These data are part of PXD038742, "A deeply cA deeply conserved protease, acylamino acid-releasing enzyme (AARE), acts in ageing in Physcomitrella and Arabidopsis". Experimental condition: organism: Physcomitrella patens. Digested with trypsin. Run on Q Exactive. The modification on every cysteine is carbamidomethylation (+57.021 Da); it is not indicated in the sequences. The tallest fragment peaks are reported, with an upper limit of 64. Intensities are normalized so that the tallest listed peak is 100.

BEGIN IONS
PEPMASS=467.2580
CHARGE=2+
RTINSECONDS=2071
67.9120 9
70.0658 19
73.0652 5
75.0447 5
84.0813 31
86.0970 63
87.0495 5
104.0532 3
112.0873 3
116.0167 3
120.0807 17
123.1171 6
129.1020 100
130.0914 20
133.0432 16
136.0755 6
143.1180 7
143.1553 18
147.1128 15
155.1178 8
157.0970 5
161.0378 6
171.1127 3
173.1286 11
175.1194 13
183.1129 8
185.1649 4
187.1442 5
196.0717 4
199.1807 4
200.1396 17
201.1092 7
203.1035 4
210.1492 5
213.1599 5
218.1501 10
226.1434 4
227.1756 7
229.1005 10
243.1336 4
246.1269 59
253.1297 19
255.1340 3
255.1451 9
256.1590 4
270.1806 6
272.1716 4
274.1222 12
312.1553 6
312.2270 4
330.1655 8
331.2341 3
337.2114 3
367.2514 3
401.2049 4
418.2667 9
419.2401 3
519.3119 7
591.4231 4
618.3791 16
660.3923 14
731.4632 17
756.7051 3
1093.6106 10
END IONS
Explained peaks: 84.0813 = imm K-17, 86.0970 = imm L/I, 129.1020 = y1-18, 133.0432 = a1, 147.1128 = y1, 200.1396 = y2-18, 218.1501 = y2, 246.1269 = a2, 274.1222 = b2, 312.1553 = int. IES-18, 330.1655 = int. IES, 331.2341 = y3, 401.2049 = int. ESIA, 418.2667 = y4, 660.3923 = y6
Top hit: CLIESIAK
Estimated probability: 0.98
Molecular formula: C40H72N10O13S; Calculated monoisotopic mass: 932.5001 Da; Mass error: +1.4 ppm; Share of listed intensity explained: 51%; Cleavages seen: 5 of 7; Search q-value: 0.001; Measured neutral mass: 932.501 Da